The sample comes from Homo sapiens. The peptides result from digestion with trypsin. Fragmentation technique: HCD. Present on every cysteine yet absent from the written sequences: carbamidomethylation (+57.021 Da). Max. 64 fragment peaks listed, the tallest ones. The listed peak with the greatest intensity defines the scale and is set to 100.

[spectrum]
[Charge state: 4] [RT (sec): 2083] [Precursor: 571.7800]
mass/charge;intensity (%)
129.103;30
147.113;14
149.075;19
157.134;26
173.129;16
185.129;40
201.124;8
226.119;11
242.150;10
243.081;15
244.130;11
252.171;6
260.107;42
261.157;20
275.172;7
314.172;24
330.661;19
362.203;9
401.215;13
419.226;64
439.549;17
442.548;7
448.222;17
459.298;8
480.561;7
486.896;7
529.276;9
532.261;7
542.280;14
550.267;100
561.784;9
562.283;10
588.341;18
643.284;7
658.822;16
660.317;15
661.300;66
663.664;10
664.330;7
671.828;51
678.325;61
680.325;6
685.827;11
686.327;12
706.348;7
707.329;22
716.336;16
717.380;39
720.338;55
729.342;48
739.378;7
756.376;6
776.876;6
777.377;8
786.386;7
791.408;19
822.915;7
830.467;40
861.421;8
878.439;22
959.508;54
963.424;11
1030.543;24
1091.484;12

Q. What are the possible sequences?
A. MQTDKPFDQTTISLQMGTNK (99%)

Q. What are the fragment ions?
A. 129.103 = y1-H2O, 147.113 = y1, 173.129 = internal-IS-CO, 201.124 = internal-IS, 242.150 = internal-LQ, 243.081 = b2-NH3, 244.130 = y2-NH3, 260.107 = b2, 261.157 = y2, 330.661 = y6-H2O^2, 362.203 = y3, 401.215 = y4-H2O, 419.226 = y4, 532.261 = y5-H2O, 550.267 = y5, 660.317 = y6-H2O, 661.300 = y6-NH3, 678.325 = y6, 791.408 = y7, 861.421 = y8-NH3, 878.439 = y8, 963.424 = b8, 1091.484 = b9

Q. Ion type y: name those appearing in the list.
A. y1, y2, y3, y4, y5, y6, y7 and y8.